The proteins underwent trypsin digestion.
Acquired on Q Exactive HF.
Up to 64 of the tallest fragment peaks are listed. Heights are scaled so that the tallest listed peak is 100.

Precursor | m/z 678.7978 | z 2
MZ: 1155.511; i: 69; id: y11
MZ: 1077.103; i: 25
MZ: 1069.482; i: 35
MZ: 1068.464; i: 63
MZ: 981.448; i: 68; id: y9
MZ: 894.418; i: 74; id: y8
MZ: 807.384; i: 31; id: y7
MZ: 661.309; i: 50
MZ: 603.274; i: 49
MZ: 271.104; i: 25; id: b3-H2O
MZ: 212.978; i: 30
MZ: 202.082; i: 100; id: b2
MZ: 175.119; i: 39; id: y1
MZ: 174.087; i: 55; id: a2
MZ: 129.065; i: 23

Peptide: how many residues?
13 residues in total.

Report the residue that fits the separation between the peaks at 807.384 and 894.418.
The gap equals 87.034 and corresponds to serine (S), which has a residue mass of 87.032.

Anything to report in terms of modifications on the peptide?
The answer is no.

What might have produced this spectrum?
NSSSSSTDSETVR
Chance of being right: 99%